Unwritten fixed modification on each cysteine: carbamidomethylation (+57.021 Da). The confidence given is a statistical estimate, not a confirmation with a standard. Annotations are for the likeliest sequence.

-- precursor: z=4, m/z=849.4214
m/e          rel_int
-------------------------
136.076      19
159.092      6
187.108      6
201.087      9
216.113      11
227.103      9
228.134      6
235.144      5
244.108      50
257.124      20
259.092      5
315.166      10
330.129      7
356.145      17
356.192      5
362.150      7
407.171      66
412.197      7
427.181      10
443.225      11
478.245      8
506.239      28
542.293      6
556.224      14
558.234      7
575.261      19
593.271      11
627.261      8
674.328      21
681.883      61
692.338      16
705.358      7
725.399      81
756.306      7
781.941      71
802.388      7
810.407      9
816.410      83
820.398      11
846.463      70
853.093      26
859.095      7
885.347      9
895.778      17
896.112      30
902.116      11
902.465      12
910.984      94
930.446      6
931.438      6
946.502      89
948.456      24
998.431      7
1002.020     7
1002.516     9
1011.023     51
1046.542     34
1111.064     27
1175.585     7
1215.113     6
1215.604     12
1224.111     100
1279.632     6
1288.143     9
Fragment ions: {"681.88": "y11^2", "725.40": "y12^2 +S", "781.94": "y13^2 +L", "846.46": "y14^2 +E", "910.98": "y15^2 +E", "946.50": "y16^2 +A", "1011.02": "y17^2 +E", "1046.54": "y18^2 +A", "1111.06": "y19^2 +E", "1175.59": "y20^2 +E", "1224.11": "y21^2 +P", "816.41": "y21^3", "1288.14": "y22^2 +Q", "859.10": "y22^3", "244.11": "b2 +GW", "407.17": "b3 +Y", "506.24": "b4 +V", "593.27": "b5 +S", "692.34": "b6 +V", "820.40": "b7 +Q", "948.46": "b8 +Q", "902.47": "y15-NH3^2", "1002.02": "y17-H2O^2", "1002.52": "y17-NH3^2", "1215.11": "y21-H2O^2", "1215.60": "y21-NH3^2", "1279.63": "y22-NH3^2", "575.26": "b5-H2O", "674.33": "b6-H2O", "802.39": "b7-H2O", "930.45": "b8-H2O", "931.44": "b8-NH3", "216.11": "a2", "478.25": "a4", "187.11": "int(VS)", "201.09": "int(EA)", "227.10": "int(PE)", "228.13": "int(VQ)", "257.12": "int(QQ)", "259.09": "int(EE)", "315.17": "int(SVQ)", "330.13": "int(EEA)", "356.15": "int(PEE)", "356.19": "int(VQQ)", "427.18": "int(PEEA)", "443.23": "int(SVQQ)", "556.22": "int(PEEAE)", "627.26": "int(PEEAEA)", "136.08": "immonium Y", "159.09": "immonium W"}
Shortlist: {"GWYVSVQQPEEAEAEELSPLLSNELHRQR": "high"}
Modified residues: none
Calculated monoisotopic mass: 3393.6589 Da
Error: -0.7 ppm
Cleavages seen: 17 of 28
Precursor neutral mass: 3393.656 Da
Stretches of unproven order: G1-W2, P19-R29

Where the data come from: The sample: run type: standard. The experiment used HCD for fragmentation. Sample: chemically synthesised peptides.